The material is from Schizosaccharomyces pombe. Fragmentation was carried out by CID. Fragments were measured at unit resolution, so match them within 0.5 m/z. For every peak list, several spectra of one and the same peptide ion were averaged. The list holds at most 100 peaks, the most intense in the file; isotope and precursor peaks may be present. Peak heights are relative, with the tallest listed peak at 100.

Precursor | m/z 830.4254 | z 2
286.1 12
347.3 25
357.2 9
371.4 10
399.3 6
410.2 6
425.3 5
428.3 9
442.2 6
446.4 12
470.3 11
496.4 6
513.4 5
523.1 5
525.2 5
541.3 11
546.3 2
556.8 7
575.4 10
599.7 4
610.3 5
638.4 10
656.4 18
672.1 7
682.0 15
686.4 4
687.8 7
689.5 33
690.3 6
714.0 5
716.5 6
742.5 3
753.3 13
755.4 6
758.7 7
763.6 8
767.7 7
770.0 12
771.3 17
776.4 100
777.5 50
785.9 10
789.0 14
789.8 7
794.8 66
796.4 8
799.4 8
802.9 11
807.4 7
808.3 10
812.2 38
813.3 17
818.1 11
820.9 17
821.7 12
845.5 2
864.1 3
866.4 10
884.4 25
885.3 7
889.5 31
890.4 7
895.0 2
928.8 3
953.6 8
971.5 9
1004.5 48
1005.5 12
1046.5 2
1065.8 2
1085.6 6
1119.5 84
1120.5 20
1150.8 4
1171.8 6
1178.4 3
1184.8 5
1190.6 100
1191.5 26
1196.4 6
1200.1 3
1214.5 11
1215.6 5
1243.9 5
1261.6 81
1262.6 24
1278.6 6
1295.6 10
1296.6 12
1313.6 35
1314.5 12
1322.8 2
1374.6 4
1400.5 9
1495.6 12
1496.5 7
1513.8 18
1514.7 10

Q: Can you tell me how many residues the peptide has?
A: A total of 16 residues.

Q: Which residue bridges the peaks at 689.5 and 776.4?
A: The spacing of 86.9 matches serine (S), whose residue mass is 87.0.

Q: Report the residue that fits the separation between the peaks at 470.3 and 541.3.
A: Measured gap 71.0 versus residue mass 71.0: a match to alanine (A).

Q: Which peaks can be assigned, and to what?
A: 776.4 -> y(7), 1190.6 -> y(11), 1119.5 -> y(10), 1261.6 -> y(12), 777.5 -> y(7) iso1, 1004.5 -> y(9), 1313.6 -> b(13), 689.5 -> y(6), 889.5 -> y(8), 1191.5 -> y(11) iso1, 347.3 -> y(3), 884.4 -> b(9), 1262.6 -> y(12) iso1, 1120.5 -> y(10) iso1, 1513.8 -> b(15), 656.4 -> b(7), 771.3 -> b(8), 753.3 -> b(8)-H2O, 1296.6 -> b(13)-NH3, 1314.5 -> b(13) iso1, 1005.5 -> y(9) iso1, 446.4 -> y(4), 286.1 -> b(3), 1214.5 -> b(12), 541.3 -> b(6), 470.3 -> b(5), 866.4 -> b(9)-H2O, 575.4 -> y(5), 1295.6 -> b(13)-H2O, 1514.7 -> b(15) iso1, 638.4 -> b(7)-H2O, 971.5 -> b(10), 1400.5 -> b(14), 428.3 -> y(4)-H2O, 687.8 -> y(13)++, 885.3 -> b(9) iso1, 890.4 -> y(8) iso1, 399.3 -> b(4), 442.2 -> a(5), 1085.6 -> b(11), 1215.6 -> b(12) iso1, 513.4 -> a(6), 1374.6 -> y(13)

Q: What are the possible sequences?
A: IGDIAADDISNEVSIK, probability 0.99

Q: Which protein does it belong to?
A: ATP-dependent RNA helicase mtr4 (mtr4, O14232), residues 106 to 121.

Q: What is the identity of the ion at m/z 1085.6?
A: The ion at m/z 1085.6 is b(11), corresponding to the first 11 residues (IGDIAADDISN), charge 1+.

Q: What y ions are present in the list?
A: y3, y4, y5, y6, y7, y8, y9, y10, y11, y12 and y13.